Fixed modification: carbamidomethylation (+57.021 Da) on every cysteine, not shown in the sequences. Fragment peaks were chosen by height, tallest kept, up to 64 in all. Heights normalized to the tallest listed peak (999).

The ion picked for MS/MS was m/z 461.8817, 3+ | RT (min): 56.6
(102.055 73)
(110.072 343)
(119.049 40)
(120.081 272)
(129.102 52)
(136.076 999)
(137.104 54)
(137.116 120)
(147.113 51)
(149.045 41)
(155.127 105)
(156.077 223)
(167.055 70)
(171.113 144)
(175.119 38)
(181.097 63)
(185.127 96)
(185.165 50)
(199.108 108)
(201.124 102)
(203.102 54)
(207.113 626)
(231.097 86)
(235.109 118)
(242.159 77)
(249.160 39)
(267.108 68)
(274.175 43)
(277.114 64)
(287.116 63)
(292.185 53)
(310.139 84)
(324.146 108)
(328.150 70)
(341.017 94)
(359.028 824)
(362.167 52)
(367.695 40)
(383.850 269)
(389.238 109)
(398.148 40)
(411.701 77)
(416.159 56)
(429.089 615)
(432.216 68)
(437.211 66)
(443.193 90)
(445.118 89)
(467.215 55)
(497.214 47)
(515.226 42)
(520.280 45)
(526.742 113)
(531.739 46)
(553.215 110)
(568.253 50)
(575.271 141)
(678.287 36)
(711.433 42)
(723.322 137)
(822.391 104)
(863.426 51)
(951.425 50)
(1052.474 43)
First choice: YAPTEVGLHEMH
Conf.: 0.99
Chemical formula: C61H90N16O19S
Calculated mass: 1382.6289 Da
Mass error: -4.1 ppm
Backbone bonds with an ion: 9 of 11
From protein: Filamin-B (FLNB, O75369)
Residues: 1788-1799
Taxon: Homo sapiens
Stretches of unproven order: Y1-A2, G7-L8
Ions assigned:
mz,ion
102.055,immonium E
110.072,immonium H
136.076,immonium Y
156.077,y1
171.113,GL internal
181.097,PT-H2O internal
199.108,PT internal
203.102,TE-CO internal
207.113,a2
231.097,TE internal
235.109,b2
267.108,HE internal
277.114,y4++
287.116,y2
310.139,PTE-H2O internal
328.150,PTE internal
362.167,y6++
383.850,y10+++
398.148,y3-H2O
411.701,y7++
416.159,y3
437.211,GLHE internal
467.215,y8-H2O++
526.742,y9++
553.215,y4
575.271,y10++
723.322,y6
822.391,y7
951.425,y8
1052.474,y9

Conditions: The biological material was derived from Homo sapiens. The technique used to fragment the peptides was HCD.